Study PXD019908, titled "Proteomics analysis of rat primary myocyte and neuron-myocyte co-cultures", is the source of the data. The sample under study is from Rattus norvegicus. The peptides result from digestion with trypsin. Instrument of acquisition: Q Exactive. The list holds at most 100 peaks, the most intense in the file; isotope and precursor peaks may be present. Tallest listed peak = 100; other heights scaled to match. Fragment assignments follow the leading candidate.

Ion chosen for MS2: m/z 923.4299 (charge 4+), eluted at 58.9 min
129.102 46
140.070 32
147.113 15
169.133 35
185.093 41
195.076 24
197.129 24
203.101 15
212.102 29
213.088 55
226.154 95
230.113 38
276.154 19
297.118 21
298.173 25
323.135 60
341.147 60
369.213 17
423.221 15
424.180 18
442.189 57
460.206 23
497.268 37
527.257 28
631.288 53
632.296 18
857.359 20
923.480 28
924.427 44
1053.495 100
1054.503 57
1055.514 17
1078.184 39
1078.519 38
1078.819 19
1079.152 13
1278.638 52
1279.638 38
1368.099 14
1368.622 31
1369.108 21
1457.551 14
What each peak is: 129.102 y1-H2O, 147.113 y1, 169.133 PV-CO internal, 197.129 PV internal, 203.101 y3++, 212.102 TQ-H2O internal, 213.088 b2-H2O, 226.154 PK internal, 230.113 TQ internal, 276.154 y2, 298.173 TPV internal, 341.147 b3-H2O, 369.213 PVTA internal, 423.221 PPVE internal, 442.189 b4-H2O, 460.206 b4, 497.268 PVTAQ internal, 527.257 y9++, 631.288 y5, 632.296 y5 iso1, 1053.495 y9, 1054.503 y9 iso1, 1055.514 y9 iso2, 1278.638 y11, 1279.638 y11 iso1, 1368.099 y24++
First choice: ETQTPVTAQPKEDEEEEDDVAAPKPPVEPEEEK (prob. 90%)
Modifications: none | Error: -1.4 ppm | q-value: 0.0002 | Protein's organism: Rattus norvegicus | Neutral mass: 3689.690 Da | Order taken from the database: E1-T4, P5-Q9, P10-A22, P23-K24, P25-E28, P29-E30